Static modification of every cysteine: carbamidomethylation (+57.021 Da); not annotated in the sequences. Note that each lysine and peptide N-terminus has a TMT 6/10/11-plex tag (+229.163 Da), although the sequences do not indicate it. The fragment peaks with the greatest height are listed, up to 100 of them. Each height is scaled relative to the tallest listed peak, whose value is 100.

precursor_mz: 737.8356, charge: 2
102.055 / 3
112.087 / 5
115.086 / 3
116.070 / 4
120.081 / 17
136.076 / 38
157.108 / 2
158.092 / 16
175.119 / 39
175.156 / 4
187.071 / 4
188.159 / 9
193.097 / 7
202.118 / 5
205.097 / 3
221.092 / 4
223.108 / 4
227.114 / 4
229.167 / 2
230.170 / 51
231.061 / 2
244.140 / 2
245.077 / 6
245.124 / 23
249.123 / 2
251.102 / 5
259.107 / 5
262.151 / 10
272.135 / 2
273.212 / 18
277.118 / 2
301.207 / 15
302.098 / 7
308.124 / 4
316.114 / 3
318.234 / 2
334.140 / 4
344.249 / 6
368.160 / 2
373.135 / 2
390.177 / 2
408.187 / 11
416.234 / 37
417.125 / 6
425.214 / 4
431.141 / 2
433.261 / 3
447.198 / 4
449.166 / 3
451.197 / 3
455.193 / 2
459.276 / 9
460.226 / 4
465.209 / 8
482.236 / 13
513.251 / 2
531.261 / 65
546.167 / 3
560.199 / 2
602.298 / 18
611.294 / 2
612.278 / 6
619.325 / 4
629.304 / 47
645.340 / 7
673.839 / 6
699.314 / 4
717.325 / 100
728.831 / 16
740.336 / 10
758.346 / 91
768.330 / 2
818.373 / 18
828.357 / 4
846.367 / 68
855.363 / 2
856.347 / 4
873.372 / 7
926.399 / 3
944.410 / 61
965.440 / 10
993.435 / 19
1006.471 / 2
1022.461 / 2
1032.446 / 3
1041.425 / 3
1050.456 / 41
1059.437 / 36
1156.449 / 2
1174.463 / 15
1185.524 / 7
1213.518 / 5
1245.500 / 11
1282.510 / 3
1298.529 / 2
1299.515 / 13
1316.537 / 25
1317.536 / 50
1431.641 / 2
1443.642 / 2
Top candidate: ADDADEFGYSR, probability 99%
PTMs: only the fixed ones; Molecular formula: C60[13C]4H92N15[15N]O24; Monoisotopic mass: 1473.6575 Da; Share of listed intensity explained: 84%; From protein: Staphylococcal nuclease domain-containing protein 1 (Snd1, Q78PY7); Residues: 900-910; Organism: Mus musculus; Order taken from the database: none
Ions assigned: 175.119: y1; 262.151: y2; 425.214: y3; 482.236: y4; 629.304: y5; 758.346: y6; 873.372: y7; 944.410: y8; 1059.437: y9; 1174.463: y10; 301.207: b1; 416.234: b2; 531.261: b3; 602.298: b4; 717.325: b5; 846.367: b6; 993.435: b7; 1050.456: b8; 1213.518: b9; 157.108: y1-H2O; 158.092: y1-NH3; 244.140: y2-H2O; 245.124: y2-NH3; 408.187: y3-NH3; 465.209: y4-NH3; 611.294: y5-H2O; 612.278: y5-NH3; 740.336: y6-H2O; 855.363: y7-H2O; 856.347: y7-NH3; 926.399: y8-H2O; 1041.425: y9-H2O; 1156.449: y10-H2O; 513.251: b3-H2O; 699.314: b5-H2O; 828.357: b6-H2O; 1032.446: b8-H2O; 273.212: a1; 818.373: a6; 965.440: a7; 1022.461: a8; 1185.524: a9; 728.831: precursor-H2O^2; 187.071: internal-DA; 193.097: internal-GY-CO; 205.097: internal-FG; 221.092: internal-GY; 223.108: internal-YS-CO; 231.061: internal-DD; 245.077: internal-DE; 249.123: internal-EF-CO; 251.102: internal-YS; 259.107: internal-EF-H2O; 277.118: internal-EF; 302.098: internal-DDA; 308.124: internal-GYS; 316.114: internal-ADE; 334.140: internal-EFG; 368.160: internal-FGY; 417.125: internal-DDAD; 431.141: internal-DADE; 449.166: internal-DEFG; 455.193: internal-FGYS; 102.055: E immonium; 112.087: R-NH3 immonium; 120.081: F immonium; 136.076: Y immonium; 230.170: intact tag

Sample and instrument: Source organism: Mus musculus. Organ cryosections UV-crosslinked (254 nm) or not, lysed, poly(A) RNPs captured on LNA2.T beads and RNase-eluted; SP3 digestion, TMT10plex labelling, high-pH fractionation; nano-LC C18 on Orbitrap Fusion Lumos, positive DDA. Recorded for this sample: strain: C57BL/6J; genotype: wild type. The peptides come from proteins digested with trypsin. Measured on Orbitrap Fusion Lumos.